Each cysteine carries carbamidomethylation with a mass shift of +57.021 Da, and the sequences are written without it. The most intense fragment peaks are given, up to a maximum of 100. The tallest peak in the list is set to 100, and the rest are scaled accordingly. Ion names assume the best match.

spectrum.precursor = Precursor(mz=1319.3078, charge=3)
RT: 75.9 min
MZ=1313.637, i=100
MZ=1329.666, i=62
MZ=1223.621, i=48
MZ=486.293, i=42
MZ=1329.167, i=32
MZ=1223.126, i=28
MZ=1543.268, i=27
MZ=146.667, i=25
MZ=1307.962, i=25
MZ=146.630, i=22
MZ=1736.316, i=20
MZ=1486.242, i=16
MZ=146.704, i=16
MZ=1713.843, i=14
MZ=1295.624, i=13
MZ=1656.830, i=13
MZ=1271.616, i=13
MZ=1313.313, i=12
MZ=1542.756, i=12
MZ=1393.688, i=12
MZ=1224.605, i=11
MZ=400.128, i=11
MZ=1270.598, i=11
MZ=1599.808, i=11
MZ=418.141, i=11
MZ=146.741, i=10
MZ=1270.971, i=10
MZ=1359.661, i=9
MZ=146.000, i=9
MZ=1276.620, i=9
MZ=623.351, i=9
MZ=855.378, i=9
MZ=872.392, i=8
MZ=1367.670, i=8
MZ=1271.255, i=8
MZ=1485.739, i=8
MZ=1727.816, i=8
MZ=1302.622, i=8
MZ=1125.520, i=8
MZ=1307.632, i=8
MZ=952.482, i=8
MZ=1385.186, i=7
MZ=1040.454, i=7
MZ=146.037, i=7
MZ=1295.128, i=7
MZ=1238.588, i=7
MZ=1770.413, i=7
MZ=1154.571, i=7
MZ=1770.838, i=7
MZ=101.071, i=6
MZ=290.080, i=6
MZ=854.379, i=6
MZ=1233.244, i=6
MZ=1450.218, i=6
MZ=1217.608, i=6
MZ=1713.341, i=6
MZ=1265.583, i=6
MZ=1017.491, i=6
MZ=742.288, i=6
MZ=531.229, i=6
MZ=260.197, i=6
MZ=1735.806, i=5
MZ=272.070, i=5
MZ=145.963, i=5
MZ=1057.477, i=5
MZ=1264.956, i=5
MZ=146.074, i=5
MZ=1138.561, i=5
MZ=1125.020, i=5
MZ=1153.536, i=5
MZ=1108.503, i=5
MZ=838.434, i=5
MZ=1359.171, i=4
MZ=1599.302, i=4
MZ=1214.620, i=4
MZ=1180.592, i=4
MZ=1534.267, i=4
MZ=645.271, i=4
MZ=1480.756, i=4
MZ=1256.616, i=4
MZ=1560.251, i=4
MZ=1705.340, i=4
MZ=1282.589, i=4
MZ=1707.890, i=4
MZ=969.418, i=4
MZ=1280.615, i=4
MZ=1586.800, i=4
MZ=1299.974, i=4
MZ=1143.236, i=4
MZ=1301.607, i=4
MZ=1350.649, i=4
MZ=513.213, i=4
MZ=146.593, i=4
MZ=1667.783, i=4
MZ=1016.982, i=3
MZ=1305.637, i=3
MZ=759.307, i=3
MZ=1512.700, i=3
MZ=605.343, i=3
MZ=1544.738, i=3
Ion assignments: 260.197 (y2), 486.293 (y4), 623.351 (y5), 838.434 (y7), 952.482 (y8), 1138.561 (y9), 1367.670 (y11), 1480.756 (y12), 1707.890 (y15), 1154.571 (y20^2+), 1223.126 (y21^2+), 1280.615 (y22^2+), 1329.167 (y23^2+), 1393.688 (y24^2+), 1450.218 (y25^2+), 1485.739 (y26^2+), 1542.756 (y27^2+), 1599.302 (y28^2+), 1713.341 (y30^2+), 290.080 (b2), 418.141 (b3), 531.229 (b4), 645.271 (b5), 759.307 (b6), 872.392 (b7), 1057.477 (b9), 1016.982 (b17^2+), 1125.020 (b19^2+), 1153.536 (b20^2+), 1238.588 (b22^2+), 1295.128 (b23^2+), 1359.171 (b24^2+), 1735.806 (b30^2+), 605.343 (y5-H2O), 1350.649 (y11-NH3), 1214.620 (y21-NH3^2+), 1271.616 (y22-H2O^2+), 1385.186 (y24-NH3^2+), 1534.267 (y27-NH3^2+), 272.070 (b2-H2O), 400.128 (b3-H2O), 513.213 (b4-H2O), 742.288 (b6-NH3), 854.379 (b7-H2O), 855.378 (b7-NH3), 969.418 (b8-NH3), 1040.454 (b9-NH3), 1282.589 (b11-NH3), 1313.313 (p-H2O^3+), 1313.637 (p-NH3^3+), 101.071 (immonium Q), 1017.491 (b17^2+ iso1), 1125.520 (b19^2+ iso1), 1223.621 (y21^2+ iso1), 1295.624 (b23^2+ iso1), 1329.666 (y23^2+ iso1), 1359.661 (b24^2+ iso1), 1486.242 (y26^2+ iso1), 1543.268 (y27^2+ iso1), 1599.808 (y28^2+ iso1), 1713.843 (y30^2+ iso1), 1736.316 (b30^2+ iso1)
Match: ECQLNNLNALEPDHRVESEGGLIQTWNSQHPELK
Match probability: 99%
Also possible: nothing close
Formula: C168H263N51O58S
Theoretical neutral mass: 3954.8919 Da
Error: +2.4 ppm
Bonds covered: 25 of 33
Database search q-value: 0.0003
Specificity: one end was not made by the enzyme
Residues whose order the peaks leave open: E1-C2, R15-E17, S18-E19, G21-L22, S28-Q29, P31-E32, L33-K34

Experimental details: Sample details: material: tempeh; extract: SDS lysate, S-Trap tryptic peptides. The peptides come from proteins digested with trypsin. Which instrument and fragmentation? Orbitrap Exploris 480 and HCD.